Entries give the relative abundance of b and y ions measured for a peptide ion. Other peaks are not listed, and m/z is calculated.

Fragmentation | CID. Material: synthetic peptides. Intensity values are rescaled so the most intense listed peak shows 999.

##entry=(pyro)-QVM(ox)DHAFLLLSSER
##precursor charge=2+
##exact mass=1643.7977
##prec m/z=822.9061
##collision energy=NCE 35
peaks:
304.16 : 20 [y2+]
358.14 : 50 [b3+]
391.19 : 140 [y3+]
409.24 : 30 [y7++]
471.21 : 10 [b8++]
473.17 : 30 [b4+]
478.23 : 450 [y4+]
518.30 : 70 [y9++]
527.75 : 10 [b9++]
584.30 : 20 [b10++]
586.82 : 300 [y10++]
591.31 : 539 [y5+]
610.23 : 410 [b5+]
627.81 : 40 [b11++]
644.34 : 90 [y11++]
671.33 : 10 [b12++]
681.27 : 480 [b6+]
704.39 : 579 [y6+]
717.86 : 110 [y12++]
767.39 : 50 [y13++]
817.48 : 160 [y7+]
828.33 : 160 [b7+]
941.42 : 420 [b8+]
964.55 : 999 [y8+]
1035.58 : 769 [y9+]
1054.50 : 340 [b9+]
1167.59 : 200 [b10+]
1172.64 : 90 [y10+]
1254.62 : 30 [b11+]
1287.67 : 50 [y11+]
1434.70 : 20 [y12+]
1470.69 : 70 [b13+]

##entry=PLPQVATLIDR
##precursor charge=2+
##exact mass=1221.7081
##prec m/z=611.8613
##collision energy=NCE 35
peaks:
211.14 : 30 [b2+]
506.79 : 999 [y9++]
516.31 : 10 [y4+]
535.32 : 30 [b5+]
563.33 : 20 [y10++]
617.36 : 20 [y5+]
688.40 : 60 [y6+]
787.47 : 40 [y7+]
1012.58 : 220 [y9+]

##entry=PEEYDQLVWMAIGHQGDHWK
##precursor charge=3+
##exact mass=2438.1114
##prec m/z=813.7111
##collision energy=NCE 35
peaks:
333.19 : 40 [y2+]
356.15 : 110 [b3+]
454.21 : 30 [y7++]
470.25 : 110 [y3+]
482.72 : 40 [y8++]
519.21 : 50 [b4+]
539.26 : 30 [y9++]
574.78 : 50 [y10++]
585.28 : 20 [y4+]
634.24 : 140 [b5+]
640.30 : 50 [y11++]
642.30 : 70 [y5+]
733.34 : 140 [y12++]
762.29 : 50 [b6+]
770.36 : 80 [y6+]
782.88 : 110 [y13++]
835.39 : 20 [b14++]
839.42 : 100 [y14++]
875.38 : 50 [b7+]
899.42 : 40 [b15++]
903.45 : 250 [y15++]
907.42 : 90 [y7+]
927.93 : 10 [b16++]
960.96 : 290 [y16++]
964.44 : 190 [y8+]
974.45 : 110 [b8+]
985.44 : 160 [b17++]
1042.49 : 440 [y17++]
1053.97 : 80 [b18++]
1077.52 : 50 [y9+]
1107.02 : 999 [y18++]
1147.01 : 70 [b19++]
1148.56 : 110 [y10+]
1160.53 : 60 [b9+]
1171.54 : 290 [y19++]
1279.60 : 30 [y11+]
1291.57 : 20 [b10+]
1362.60 : 30 [b11+]
1465.68 : 30 [y12+]
1564.75 : 10 [y13+]

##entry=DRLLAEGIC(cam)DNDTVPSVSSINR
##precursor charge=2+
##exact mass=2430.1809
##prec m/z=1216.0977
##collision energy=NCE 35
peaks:
569.34 : 10 [b5+]
576.31 : 10 [y5+]
675.38 : 10 [y6+]
698.38 : 100 [b6+]
782.36 : 10 [y14++]
859.46 : 160 [y8+]
868.49 : 20 [b8+]
958.53 : 50 [y9+]
1015.48 : 20 [b19++]
1028.52 : 70 [b9+]
1059.58 : 470 [y10+]
1072.02 : 10 [b20++]
1129.04 : 10 [b21++]
1143.55 : 500 [b10+]
1158.58 : 999 [y21++]
1174.61 : 40 [y11+]
1257.59 : 60 [b11+]
1288.65 : 440 [y12+]
1372.62 : 390 [b12+]
1403.68 : 20 [y13+]
1473.66 : 10 [b13+]
1563.71 : 20 [y14+]
1572.73 : 100 [b14+]
1733.81 : 180 [y16+]
1855.89 : 10 [b17+]
1933.89 : 10 [y18+]

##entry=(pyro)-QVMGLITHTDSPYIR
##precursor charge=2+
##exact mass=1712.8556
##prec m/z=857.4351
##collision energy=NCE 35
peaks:
288.20 : 20 [y2+]
342.15 : 210 [b3+]
399.17 : 470 [b4+]
451.27 : 20 [y3+]
494.75 : 40 [y8++]
512.25 : 300 [b5+]
545.27 : 40 [y9++]
548.32 : 160 [y4+]
583.78 : 20 [b11++]
601.81 : 100 [y10++]
625.34 : 70 [b6+]
632.31 : 20 [b12++]
635.35 : 999 [y5+]
658.35 : 40 [y11++]
686.86 : 110 [y12++]
726.39 : 110 [b7+]
750.38 : 180 [y6+]
752.38 : 150 [y13++]
770.38 : 10 [b14++]
801.92 : 20 [y14++]
851.43 : 60 [y7+]
863.44 : 30 [b8+]
964.49 : 80 [b9+]
988.48 : 470 [y8+]
1079.52 : 390 [b10+]
1089.53 : 829 [y9+]
1166.55 : 70 [b11+]
1202.62 : 200 [y10+]
1372.72 : 10 [y12+]
1426.67 : 30 [b13+]
1539.75 : 50 [b14+]